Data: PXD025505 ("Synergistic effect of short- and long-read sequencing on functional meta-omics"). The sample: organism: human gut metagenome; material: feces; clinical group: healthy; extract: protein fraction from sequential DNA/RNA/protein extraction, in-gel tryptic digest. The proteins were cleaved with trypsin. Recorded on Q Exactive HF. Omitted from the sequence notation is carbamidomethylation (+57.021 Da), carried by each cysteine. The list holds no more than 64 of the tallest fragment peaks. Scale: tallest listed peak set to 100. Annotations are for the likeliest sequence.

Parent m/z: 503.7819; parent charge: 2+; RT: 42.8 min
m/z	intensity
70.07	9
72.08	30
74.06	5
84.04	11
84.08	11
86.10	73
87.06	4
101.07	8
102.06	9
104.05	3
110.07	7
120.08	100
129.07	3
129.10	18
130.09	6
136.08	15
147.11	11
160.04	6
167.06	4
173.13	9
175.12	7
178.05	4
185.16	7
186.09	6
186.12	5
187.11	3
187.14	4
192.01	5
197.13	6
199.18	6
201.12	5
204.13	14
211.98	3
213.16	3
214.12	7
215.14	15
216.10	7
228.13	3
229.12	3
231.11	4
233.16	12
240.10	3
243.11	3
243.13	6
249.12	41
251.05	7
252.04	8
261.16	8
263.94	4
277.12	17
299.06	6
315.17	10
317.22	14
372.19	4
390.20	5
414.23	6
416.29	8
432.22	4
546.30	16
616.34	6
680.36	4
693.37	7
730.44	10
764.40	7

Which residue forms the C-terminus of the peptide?
That is lysine (K).

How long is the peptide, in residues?
It contains 9 residues.

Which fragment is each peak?
72.08 = imm. V | 74.06 = imm. T | 84.04 = imm. E-H2O | 84.08 = imm. K-NH3 | 86.10 = imm. L/I | 87.06 = imm. N | 102.06 = imm. E | 120.08 = imm. F | 129.10 = y1-H2O | 130.09 = y1-NH3 | 147.11 = y1 | 185.16 = int VI-CO | 186.12 = y2-H2O | 187.11 = y2-NH3 | 204.13 = y2 | 213.16 = int VI | 214.12 = int NV | 216.10 = int TN | 249.12 = a2 | 277.12 = b2 | 315.17 = int TNV | 317.22 = y3 | 414.23 = int TNVV | 416.29 = y4 | 730.44 = y7

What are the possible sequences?
FETNVVIGK 0.99

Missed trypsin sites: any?
Missed cleavages: none.

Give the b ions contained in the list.
b2.

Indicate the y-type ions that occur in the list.
y1, y2, y3, y4 and y7.

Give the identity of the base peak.
m/z 120.08 is imm. F: the immonium ion of phenylalanine.